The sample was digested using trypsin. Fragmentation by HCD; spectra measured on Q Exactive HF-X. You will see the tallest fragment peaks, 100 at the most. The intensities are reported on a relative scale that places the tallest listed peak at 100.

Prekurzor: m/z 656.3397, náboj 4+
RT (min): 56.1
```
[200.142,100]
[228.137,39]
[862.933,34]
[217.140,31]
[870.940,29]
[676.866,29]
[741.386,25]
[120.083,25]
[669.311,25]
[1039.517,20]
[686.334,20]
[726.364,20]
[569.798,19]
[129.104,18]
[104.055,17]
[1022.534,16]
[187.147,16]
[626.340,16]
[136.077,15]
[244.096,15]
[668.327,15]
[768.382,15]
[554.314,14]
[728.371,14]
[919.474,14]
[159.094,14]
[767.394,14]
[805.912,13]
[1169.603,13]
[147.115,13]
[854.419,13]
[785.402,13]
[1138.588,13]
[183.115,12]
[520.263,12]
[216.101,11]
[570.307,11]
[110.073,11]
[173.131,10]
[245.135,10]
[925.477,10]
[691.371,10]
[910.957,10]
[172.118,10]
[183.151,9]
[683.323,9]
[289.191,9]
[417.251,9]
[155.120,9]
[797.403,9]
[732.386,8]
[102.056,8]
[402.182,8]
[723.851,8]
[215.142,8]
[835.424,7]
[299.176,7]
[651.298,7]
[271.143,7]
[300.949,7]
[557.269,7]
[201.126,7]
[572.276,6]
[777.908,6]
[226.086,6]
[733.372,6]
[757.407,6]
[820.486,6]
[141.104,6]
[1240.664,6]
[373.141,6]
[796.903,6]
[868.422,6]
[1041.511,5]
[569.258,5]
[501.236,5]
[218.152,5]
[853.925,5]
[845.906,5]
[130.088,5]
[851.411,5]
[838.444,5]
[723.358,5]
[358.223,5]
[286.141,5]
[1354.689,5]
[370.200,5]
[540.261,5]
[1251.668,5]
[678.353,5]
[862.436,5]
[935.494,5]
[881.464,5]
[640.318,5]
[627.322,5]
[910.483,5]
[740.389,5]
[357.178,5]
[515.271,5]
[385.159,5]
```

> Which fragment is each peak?
147.115 is y1; 218.152 is y2; 289.191 is y3; 417.251 is y4; 554.314 is y5; 691.371 is y6; 838.444 is y7; 925.477 is y8; 1039.517 is y9; 520.263 is y9(2+); 1138.588 is y10; 569.798 is y10(2+); 1251.668 is y11; 626.340 is y11(2+); 676.866 is y12(2+); 741.386 is y13(2+); 805.912 is y14(2+); 862.933 is y15(2+); 919.474 is y16(2+); 216.101 is b2; 402.182 is b3; 515.271 is b4; 686.334 is b6; 785.402 is b7; 129.104 is y1-H2O; 130.088 is y1-NH3; 200.142 is y2-H2O; 201.126 is y2-NH3; 732.386 is y13-H2O(2+); 796.903 is y14-H2O(2+); 797.403 is y14-NH3(2+); 853.925 is y15-H2O(2+); 854.419 is y15-NH3(2+); 910.957 is y16-NH3(2+); 385.159 is b3-NH3; 668.327 is b6-H2O; 669.311 is b6-NH3; 767.394 is b7-H2O; 768.382 is b7-NH3; 881.464 is b8-NH3; 757.407 is a7; 187.147 is internal TL-CO; 215.142 is internal TL; 226.086 is internal NE-H2O; 228.137 is internal LN; 244.096 is internal NE; 271.143 is internal NGV; 357.178 is internal INE; 373.141 is internal NEE; 102.056 is imm(E); 110.073 is imm(H); 120.083 is imm(F); 159.094 is imm(W)

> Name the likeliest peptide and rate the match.
QSWLNGVINEETLVNSFHHQAAK
ID confidence: very high

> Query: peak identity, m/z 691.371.
The peak at m/z 691.371 is the ion y6, which here means the last 6 residues (HHQAAK), charge 1+.

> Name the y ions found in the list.
y1, y2, y3, y4, y5, y6, y7, y8, y9, y10, y11, y12, y13, y14, y15 and y16.

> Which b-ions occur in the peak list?
b2, b3, b4, b6 and b7.